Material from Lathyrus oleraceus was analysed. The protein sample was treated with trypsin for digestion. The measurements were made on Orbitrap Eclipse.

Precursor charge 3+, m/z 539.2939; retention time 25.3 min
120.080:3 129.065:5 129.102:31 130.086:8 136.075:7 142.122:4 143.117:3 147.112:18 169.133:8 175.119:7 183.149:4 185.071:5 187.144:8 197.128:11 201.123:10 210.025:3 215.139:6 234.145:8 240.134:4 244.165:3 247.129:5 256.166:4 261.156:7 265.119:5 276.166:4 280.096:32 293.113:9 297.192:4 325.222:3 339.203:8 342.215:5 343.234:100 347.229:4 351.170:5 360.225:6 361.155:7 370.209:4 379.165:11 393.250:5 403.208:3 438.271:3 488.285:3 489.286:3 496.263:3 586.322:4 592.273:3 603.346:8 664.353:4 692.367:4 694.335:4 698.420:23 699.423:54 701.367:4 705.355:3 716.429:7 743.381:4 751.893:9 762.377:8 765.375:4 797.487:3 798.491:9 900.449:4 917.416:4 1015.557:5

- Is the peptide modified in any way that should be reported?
  Negative.

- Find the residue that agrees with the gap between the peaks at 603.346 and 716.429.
  Taking the difference yields 113.083, in agreement with leucine or isoleucine (L/I), residue mass 113.084.

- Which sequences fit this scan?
  LTEEKNNAIQQISK
Est. probability: 0.99
Other candidates: none close

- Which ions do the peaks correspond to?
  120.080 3 ?
129.065 5 ?
129.102 31 y(1)-H2O
130.086 8 y(1)-NH3
136.075 7 ?
142.122 4 ?
143.117 3 ?
147.112 18 y(1)
169.133 8 ?
175.119 7 ?
183.149 4 ?
185.071 5 ?
187.144 8 a(2)
197.128 11 b(2)-H2O
201.123 10 ?
210.025 3 ?
215.139 6 b(2)
234.145 8 y(2)
240.134 4 ?
244.165 3 ?
247.129 5 ?
256.166 4 ?
261.156 7 ?
265.119 5 ?
276.166 4 ?
280.096 32 ?
293.113 9 ?
297.192 4 ?
325.222 3 ?
339.203 8 ?
342.215 5 ?
343.234 100 ?
347.229 4 y(3)
351.170 5 ?
360.225 6 ?
361.155 7 ?
370.209 4 int. IQQ
379.165 11 ?
393.250 5 ?
403.208 3 ?
438.271 3 ?
488.285 3 ?
489.286 3 ?
496.263 3 ?
586.322 4 y(5)-NH3
592.273 3 ?
603.346 8 y(5)
664.353 4 ?
692.367 4 y(12)-H2O^2+
694.335 4 ?
698.420 23 y(6)-H2O
699.423 54 ?
701.367 4 y(12)^2+
705.355 3 ?
716.429 7 y(6)
743.381 4 y(13)-NH3^2+
751.893 9 y(13)^2+
762.377 8 ?
765.375 4 ?
797.487 3 ?
798.491 9 ?
900.449 4 b(8)
917.416 4 ?
1015.557 5 y(9)

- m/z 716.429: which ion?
  The ion y(6) gives the peak at m/z 716.429; it corresponds to the last 6 residues (IQQISK), charge 1+.

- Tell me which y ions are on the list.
  y1, y2, y3, y5, y6, y9, y12 and y13.

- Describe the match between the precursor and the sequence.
  Since the calculated m/z is 539.2932, the error works out to +1.3 ppm.

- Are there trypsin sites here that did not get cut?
  1 found, after K5.